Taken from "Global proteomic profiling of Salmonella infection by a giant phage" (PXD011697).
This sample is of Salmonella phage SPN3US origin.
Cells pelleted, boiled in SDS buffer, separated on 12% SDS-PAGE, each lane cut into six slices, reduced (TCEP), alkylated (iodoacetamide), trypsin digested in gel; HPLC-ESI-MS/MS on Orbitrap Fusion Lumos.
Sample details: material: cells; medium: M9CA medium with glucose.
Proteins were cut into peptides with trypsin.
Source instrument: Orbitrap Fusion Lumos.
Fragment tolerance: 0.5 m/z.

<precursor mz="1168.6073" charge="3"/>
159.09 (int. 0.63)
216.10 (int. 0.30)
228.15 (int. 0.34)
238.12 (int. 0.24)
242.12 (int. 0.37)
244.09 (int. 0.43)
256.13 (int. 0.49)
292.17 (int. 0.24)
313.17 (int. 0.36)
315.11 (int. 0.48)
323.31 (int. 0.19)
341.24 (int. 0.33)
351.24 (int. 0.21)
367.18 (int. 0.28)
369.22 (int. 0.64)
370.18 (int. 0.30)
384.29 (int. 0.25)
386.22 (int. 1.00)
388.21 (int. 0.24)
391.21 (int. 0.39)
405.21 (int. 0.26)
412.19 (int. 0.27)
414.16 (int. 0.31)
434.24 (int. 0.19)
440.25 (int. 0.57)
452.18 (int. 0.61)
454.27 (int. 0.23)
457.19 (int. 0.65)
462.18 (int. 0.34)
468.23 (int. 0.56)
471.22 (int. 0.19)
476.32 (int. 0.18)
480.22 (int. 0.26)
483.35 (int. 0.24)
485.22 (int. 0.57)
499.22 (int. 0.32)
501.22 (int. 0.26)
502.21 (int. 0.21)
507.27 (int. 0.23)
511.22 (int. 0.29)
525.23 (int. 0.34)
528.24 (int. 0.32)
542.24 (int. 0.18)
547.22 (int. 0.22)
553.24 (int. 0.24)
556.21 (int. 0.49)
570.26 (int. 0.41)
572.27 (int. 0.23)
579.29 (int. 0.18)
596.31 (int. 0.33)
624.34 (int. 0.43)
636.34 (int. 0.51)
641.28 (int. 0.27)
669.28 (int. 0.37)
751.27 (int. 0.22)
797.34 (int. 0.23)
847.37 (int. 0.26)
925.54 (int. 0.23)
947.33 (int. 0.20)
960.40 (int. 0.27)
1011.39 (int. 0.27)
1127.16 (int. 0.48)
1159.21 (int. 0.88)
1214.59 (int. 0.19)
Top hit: AVGWAALQYVQPGTIVGVGTGSTAAHFIDALGTM[Oxidation]K - strong
Elemental formula: C158H247N41O47S
Theoretical neutral mass: 3502.7919 Da
Intensity explained: 31%
Backbone bonds with an ion: 12 of 34
Annotated peaks:
  452.18 y4
  636.34 y6
  751.27 y7
  1011.39 y9
  1159.21 y24^2
  228.15 b3
  414.16 b4
  485.22 b5
  556.21 b6
  669.28 b7
  797.34 b8
  960.40 b9
  434.24 y4-18
  547.22 y5-18
  847.37 y17^2 or y8-17
  925.54 y19^2 or b19-18^2
  1214.59 y25-17^2 or y25-18^2
  159.09 immonium W